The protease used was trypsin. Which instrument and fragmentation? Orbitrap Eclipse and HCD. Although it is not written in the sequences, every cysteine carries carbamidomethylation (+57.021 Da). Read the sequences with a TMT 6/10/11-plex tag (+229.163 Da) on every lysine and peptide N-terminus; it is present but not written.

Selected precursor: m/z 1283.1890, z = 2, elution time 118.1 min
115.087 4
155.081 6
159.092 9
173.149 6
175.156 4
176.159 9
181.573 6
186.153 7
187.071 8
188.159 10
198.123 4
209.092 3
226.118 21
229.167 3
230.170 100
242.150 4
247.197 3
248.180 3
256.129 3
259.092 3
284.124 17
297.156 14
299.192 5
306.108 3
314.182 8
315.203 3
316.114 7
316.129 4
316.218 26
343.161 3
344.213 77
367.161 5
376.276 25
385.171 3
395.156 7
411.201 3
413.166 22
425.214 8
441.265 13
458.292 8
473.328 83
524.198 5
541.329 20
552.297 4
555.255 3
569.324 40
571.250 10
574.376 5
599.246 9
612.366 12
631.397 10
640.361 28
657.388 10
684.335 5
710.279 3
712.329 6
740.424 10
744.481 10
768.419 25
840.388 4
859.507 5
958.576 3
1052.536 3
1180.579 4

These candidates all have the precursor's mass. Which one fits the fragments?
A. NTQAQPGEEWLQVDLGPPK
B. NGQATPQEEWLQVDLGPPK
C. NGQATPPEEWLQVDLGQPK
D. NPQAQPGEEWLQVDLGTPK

D, NPQAQPGEEWLQVDLGTPK. How many b and y ions match? 3 for A, 3 for B, 3 for C and 13 for D.

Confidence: 99%
Fragment ions:
155.081,int. PG
159.092,Imm-W
187.071,int. GE
198.123,int. PQ-CO
226.118,int. PQ
230.170,cleaved tag
242.150,int. LQ
256.129,int. GTP
259.092,int. EE
284.124,int. PGE
297.156,int. PQA
316.114,int. GEE
316.129,int. EW
316.218,a1
343.161,int. QVD
344.213,b1
376.276,y1
413.166,int. PGEE
425.214,int. PQAQ
441.265,b2
473.328,y2
541.329,a3
552.297,b3-NH3
569.324,b3
574.376,y3
599.246,int. PGEEW
612.366,a4
631.397,y4
640.361,b4
712.329,int. PGEEWL
740.424,a5
744.481,y5
768.419,b5
859.507,y6
958.576,y7
1180.579,b9